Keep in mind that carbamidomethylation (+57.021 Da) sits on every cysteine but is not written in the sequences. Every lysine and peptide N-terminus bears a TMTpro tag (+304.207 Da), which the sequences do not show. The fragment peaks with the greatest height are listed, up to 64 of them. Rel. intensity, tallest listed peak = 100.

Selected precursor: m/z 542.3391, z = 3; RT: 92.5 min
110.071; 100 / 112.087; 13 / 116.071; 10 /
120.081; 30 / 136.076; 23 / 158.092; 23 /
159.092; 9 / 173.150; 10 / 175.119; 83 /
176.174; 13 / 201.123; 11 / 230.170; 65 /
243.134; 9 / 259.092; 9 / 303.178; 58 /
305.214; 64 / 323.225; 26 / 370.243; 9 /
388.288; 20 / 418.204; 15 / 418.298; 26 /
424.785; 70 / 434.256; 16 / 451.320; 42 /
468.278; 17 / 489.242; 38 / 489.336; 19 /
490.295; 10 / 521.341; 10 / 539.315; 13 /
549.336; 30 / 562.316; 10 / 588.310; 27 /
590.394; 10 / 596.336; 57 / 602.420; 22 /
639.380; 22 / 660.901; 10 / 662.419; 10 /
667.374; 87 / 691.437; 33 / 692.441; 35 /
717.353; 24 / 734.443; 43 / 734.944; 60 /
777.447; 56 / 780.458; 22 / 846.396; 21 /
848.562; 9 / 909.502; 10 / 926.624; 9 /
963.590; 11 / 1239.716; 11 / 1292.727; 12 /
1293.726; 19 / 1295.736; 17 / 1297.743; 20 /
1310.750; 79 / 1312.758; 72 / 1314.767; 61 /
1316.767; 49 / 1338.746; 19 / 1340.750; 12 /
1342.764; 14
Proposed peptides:
1. PFLDIQKR, firm
Calculated mass: 1623.9958 Da | Mass error: -0.2 ppm | Explained intensity: 22% | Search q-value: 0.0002 | Neutral mass: 1623.995 Da | Stretches of unproven order: P1-F2, I5-K7
Annotation: y1 = 175.12 | y4++ = 424.79 | whole tag = 305.21 | b4 = 777.45 | b2 = 549.34 | Imm-F = 120.08 | y1-NH3 = 158.09 | Imm-R-NH3 = 112.09 | y5 = 963.59 | b3 = 662.42 | y2-NH3 = 590.39 | a2 = 521.34 | y4 = 848.56

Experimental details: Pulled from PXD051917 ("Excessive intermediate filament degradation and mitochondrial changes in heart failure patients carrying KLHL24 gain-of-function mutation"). Source organism: Homo sapiens. Digest: trypsin. For these measurements the instrument was Orbitrap Exploris 480 and fragmentation was done by HCD.